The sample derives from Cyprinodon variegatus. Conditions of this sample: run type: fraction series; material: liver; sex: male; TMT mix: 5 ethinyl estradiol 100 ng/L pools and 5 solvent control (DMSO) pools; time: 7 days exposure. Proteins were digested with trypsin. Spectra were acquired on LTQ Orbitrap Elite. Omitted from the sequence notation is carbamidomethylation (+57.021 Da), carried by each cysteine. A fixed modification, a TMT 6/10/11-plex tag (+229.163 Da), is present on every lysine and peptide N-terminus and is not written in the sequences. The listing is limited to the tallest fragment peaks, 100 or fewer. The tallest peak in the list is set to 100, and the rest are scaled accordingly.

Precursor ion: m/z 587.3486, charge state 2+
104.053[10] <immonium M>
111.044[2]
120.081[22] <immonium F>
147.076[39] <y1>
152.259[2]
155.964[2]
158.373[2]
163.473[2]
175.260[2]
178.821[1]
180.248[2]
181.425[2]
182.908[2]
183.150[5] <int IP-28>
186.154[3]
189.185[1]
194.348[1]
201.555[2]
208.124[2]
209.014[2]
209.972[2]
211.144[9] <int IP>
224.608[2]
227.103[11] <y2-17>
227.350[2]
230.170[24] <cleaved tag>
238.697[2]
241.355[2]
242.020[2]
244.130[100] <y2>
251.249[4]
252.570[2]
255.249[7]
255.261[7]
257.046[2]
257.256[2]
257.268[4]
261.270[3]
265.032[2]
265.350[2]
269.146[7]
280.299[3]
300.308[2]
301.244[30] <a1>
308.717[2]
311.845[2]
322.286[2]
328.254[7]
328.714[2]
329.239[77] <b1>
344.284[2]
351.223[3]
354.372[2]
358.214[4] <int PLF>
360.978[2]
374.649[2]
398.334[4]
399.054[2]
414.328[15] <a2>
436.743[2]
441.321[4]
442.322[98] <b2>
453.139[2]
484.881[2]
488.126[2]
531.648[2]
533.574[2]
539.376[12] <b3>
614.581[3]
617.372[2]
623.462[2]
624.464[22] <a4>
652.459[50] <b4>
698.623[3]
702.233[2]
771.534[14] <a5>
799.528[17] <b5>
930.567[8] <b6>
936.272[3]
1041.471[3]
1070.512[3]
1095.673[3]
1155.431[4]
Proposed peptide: VIPLFMPQ, almost certain, 99%
Mods: only the fixed ones; Elemental formula: C54[13C]4H93N10[15N]O12S; Backbone bonds with an ion: 7 of 7; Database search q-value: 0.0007; Protein: Alcohol dehydrogenase 1-like (A0A3Q2GMJ4); Position in protein: 91-98; Specificity: one end was not made by the enzyme; Order not shown by the fragments: none